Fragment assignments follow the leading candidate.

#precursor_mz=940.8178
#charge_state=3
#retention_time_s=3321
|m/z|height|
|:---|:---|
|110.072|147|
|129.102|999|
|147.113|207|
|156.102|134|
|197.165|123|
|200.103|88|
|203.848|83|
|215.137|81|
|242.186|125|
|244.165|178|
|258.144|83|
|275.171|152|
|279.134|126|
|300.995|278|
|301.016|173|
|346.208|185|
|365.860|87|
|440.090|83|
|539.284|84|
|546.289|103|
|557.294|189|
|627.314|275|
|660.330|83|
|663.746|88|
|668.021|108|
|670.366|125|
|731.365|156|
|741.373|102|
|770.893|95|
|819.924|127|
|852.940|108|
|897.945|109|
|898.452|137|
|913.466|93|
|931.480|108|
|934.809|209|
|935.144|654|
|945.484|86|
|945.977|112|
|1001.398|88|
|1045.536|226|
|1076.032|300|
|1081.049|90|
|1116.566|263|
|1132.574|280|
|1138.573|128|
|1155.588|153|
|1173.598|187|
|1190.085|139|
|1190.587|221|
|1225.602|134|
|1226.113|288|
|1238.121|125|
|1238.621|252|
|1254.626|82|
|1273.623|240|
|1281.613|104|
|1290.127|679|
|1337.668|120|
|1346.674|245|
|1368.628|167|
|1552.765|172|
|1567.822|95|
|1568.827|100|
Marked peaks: 129.102 (y1-H2O), 1290.127 (y23++), 935.144 (p-NH3+++), 1076.032 (y19++), 1226.113 (y22++ iso1), 1132.574 (y20++), 627.314 (y11++), 1116.566 (y10), 1238.621 (b22++ iso1), 1346.674 (y24++), 1273.623 (b23++), 1045.536 (y9), 1190.587 (y21++ iso1), 934.809 (p-H2O+++), 147.113 (y1), 557.294 (b5), 1173.598 (b21++), 346.208 (y3), 1552.765 (y14), 1368.628 (y12), 731.365 (y7), 1155.588 (b10), 275.171 (y2), 110.072 (imm(H)), 1190.085 (y21++), 898.452 (y16++ iso1), 1225.602 (y22++), 1138.573 (b10-NH3), 670.366 (b6), 1238.121 (b22++), 242.186 (b2), 1337.668 (b24++), 945.977 (y17-NH3++), 897.945 (y16++), 852.940 (b15++), 931.480 (y8), 1281.613 (y23-NH3++), 546.289 (y5), 741.373 (y13++), 1568.827 (b14 iso1), 1567.822 (b14), 913.466 (b8), 1081.049 (b19++), 200.103 (int(AQ)), 945.484 (b17++), 539.284 (b5-H2O), 258.144 (y2-NH3), 660.330 (y6)
Candidate: KLEADINELEIALDHANK[+72.0211]ANAEAQK, probability 90%
Modifications: lactylation on K18
Chemical formula: C120H198N34O44
Theoretical neutral mass: 2819.4301 Da
Intensity explained: 83%
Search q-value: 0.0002
Neutral mass: 2819.432 Da

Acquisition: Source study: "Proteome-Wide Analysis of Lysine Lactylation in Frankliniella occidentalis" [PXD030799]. The biological source of the sample is Frankliniella sp. BIOUG14947-G11. Survey of lysine lactylation across the proteome of the western flower thrips, a vector of plant viruses. Whole thrips proteins were digested and lactylated peptides were enriched with an anti-lactyllysine antibody; there are no experimental groups. Proteins were digested with trypsin. For these measurements the instrument was Q Exactive HF and fragmentation was done by HCD.